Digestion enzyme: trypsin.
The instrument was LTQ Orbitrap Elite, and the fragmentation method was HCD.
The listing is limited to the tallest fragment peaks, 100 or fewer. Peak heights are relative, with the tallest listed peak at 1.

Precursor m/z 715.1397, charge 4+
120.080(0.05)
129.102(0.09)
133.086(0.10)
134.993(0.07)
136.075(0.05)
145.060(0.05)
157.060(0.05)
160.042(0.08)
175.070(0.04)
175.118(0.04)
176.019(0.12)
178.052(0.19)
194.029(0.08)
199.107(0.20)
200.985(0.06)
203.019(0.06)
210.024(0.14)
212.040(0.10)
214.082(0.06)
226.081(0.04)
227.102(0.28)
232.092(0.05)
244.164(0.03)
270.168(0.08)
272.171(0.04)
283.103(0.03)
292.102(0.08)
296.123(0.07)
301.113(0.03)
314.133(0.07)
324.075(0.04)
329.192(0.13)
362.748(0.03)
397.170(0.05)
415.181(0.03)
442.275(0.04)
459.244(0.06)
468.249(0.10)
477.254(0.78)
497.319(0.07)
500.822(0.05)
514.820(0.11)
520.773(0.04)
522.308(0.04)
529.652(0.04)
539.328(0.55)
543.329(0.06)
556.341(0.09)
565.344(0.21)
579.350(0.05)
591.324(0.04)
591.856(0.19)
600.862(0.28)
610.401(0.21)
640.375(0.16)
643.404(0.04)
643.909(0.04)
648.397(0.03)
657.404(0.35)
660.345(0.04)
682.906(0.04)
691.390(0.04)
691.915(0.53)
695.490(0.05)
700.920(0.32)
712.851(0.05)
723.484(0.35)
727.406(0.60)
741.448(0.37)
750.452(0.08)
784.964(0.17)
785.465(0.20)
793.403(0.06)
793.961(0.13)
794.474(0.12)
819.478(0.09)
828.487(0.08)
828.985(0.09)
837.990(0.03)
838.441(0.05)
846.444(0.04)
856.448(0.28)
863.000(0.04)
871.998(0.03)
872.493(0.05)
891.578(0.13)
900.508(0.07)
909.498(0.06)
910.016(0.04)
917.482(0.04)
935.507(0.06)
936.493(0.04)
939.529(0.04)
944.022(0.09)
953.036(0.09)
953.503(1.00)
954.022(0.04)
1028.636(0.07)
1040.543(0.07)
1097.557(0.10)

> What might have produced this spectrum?
GRGILILPAHTALSVSSSGSPESTPLGPR
Reliability: 0.99

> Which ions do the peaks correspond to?
145.060 → internal SG
157.060 → internal SS-H2O
175.070 → internal SS
175.118 → y(1)
199.107 → internal TP
214.082 → internal SSG-H2O
227.102 → internal PE
232.092 → internal SSG
270.168 → y(5)^2+
272.171 → y(2)
296.123 → internal SPE-H2O
314.133 → internal SPE
329.192 → y(3)
415.181 → internal PEST
442.275 → y(4)
468.249 → y(9)-H2O^2+
477.254 → y(9)^2+
497.319 → b(5)
514.820 → b(10)^2+
520.773 → y(10)^2+
529.652 → b(16)^3+
539.328 → y(5)
556.341 → b(11)-H2O^2+
565.344 → b(11)^2+
591.324 → internal PAHTAL
591.856 → b(12)-H2O^2+
600.862 → b(12)^2+
610.401 → b(6)
640.375 → y(6)
648.397 → b(13)-H2O^2+
657.404 → b(13)^2+
691.915 → b(14)-H2O^2+
695.490 → a(7)
700.920 → b(14)^2+
723.484 → b(7)
727.406 → y(7)
741.448 → b(15)-H2O^2+
750.452 → b(15)^2+
784.964 → b(16)-H2O^2+
785.465 → b(16)-H2O^2+ isotope
828.487 → b(17)-H2O^2+
828.985 → b(17)-H2O^2+ isotope
838.441 → y(8)-H2O
856.448 → y(8)
871.998 → b(18)-H2O^2+
872.493 → b(18)-NH3^2+
891.578 → b(9)
900.508 → b(19)-H2O^2+
944.022 → b(20)-H2O^2+
953.036 → b(20)^2+
953.503 → y(9)
1028.636 → b(10)
1097.557 → y(11)

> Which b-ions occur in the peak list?
b5, b6, b7, b9, b10, b11, b12, b13, b14, b15, b16 and b20.

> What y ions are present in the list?
y1, y2, y3, y4, y5, y6, y7, y8, y9, y10 and y11.

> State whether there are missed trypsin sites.
1, C-terminal to R2.

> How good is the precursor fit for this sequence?
Against the calculated m/z of 715.1437, the error is -5.6 ppm.